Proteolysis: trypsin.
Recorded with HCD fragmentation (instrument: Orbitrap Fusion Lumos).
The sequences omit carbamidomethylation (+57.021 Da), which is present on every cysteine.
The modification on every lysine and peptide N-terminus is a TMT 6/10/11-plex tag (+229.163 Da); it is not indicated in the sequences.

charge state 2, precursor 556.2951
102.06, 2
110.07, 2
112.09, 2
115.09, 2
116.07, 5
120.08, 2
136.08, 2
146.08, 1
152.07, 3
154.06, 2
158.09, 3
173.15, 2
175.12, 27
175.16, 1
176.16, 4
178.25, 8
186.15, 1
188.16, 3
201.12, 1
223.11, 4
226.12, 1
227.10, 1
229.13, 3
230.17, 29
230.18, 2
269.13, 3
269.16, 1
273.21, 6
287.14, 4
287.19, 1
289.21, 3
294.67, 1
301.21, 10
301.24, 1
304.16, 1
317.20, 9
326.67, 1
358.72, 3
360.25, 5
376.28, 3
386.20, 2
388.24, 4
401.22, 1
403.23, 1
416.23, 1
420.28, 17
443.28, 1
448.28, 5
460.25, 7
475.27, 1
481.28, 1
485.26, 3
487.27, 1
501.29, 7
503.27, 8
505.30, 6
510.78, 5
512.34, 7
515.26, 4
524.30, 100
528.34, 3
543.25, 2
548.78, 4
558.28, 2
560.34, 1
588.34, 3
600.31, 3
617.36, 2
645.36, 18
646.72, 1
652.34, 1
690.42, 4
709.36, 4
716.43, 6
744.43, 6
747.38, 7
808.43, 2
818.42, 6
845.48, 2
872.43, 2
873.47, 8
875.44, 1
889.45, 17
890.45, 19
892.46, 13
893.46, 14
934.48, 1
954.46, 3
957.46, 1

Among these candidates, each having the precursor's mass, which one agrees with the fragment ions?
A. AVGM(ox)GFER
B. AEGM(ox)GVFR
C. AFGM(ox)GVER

AFGM(ox)GVER, labeled C.

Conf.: 99%
Annotated peaks:
524.30	precursor-CH4SO²⁺
230.17	tag ion
175.12	y1
645.36	b5-CH4SO
420.28	a2
301.21	b1
873.47	b7-CH4SO
460.25	y4
747.38	y7-CH4SO
505.30	b3
744.43	b6-CH4SO
273.21	a1
448.28	b2
709.36	b5
287.14	y2-NH3
158.09	y1-NH3
600.31	y6-CH4SO
588.34	b4-CH4SO
112.09	Imm-R-NH3
386.20	y3-NH3
102.06	Imm-E
120.08	Imm-F
808.43	b6
652.34	b4
304.16	y2
403.23	y3